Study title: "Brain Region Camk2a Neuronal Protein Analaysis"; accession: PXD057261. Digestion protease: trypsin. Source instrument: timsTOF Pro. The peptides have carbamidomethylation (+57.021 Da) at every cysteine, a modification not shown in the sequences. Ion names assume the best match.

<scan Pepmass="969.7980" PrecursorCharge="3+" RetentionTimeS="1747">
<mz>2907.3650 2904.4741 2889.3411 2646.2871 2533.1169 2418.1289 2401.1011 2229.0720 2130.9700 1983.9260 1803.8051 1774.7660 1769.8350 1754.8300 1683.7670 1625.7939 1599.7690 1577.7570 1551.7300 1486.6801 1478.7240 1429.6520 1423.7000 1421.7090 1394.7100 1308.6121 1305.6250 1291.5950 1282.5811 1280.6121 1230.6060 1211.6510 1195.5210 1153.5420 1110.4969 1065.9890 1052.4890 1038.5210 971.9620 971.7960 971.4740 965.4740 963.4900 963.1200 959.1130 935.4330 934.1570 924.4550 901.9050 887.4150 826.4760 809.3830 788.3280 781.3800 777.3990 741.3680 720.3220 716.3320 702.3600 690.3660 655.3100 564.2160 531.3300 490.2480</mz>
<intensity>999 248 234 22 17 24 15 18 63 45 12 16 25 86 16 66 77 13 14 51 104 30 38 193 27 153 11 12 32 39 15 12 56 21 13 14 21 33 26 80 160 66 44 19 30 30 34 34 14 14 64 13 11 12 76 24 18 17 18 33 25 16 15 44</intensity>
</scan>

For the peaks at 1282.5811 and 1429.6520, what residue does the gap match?
Observed difference: 147.0709. Matching residue: phenylalanine (F). Residue mass: 147.0684.

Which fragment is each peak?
{"490.2480": "y4", "690.3660": "y6 +SL", "777.3990": "y7 +S", "924.4550": "y8 +F", "1038.5210": "y9 +N", "1153.5420": "y10 +D", "1282.5811": "y11 +E", "1429.6520": "y12 +F", "1486.6801": "y13 +G", "1599.7690": "y14 +L", "1769.8350": "y16 +GL", "720.3220": "b6", "1195.5210": "b11", "1308.6121": "b12 +L", "1421.7090": "b13 +L", "1478.7240": "b14 +G", "1625.7939": "b15 +F", "1754.8300": "b16 +E", "935.4330": "b17++ +D", "1983.9260": "b18 +N", "2130.9700": "b19 +F", "1065.9890": "b19++", "2418.1289": "b22 +SSL", "2533.1169": "b23 +D", "1280.6121": "y23-H2O++", "1291.5950": "b12-NH3", "702.3600": "b13-H2O++", "2401.1011": "b22-NH3", "2907.3650": "prec"}

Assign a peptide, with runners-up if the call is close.
1. LDTM[+15.9949]DKPAYSGLLGFEDNFSSLDLDK (confidence 0.99)

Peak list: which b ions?
b6, b11, b12, b13, b14, b15, b16, b17, b18, b19, b22 and b23.

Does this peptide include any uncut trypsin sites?
It has none.

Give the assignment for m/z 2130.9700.
Peak at m/z 2130.9700, assigned b19: the first 19 residues (LDTMDKPAYSGLLGFEDNF), charge 1+.

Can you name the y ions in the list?
y4, y6, y7, y8, y9, y10, y11, y12, y13, y14 and y16.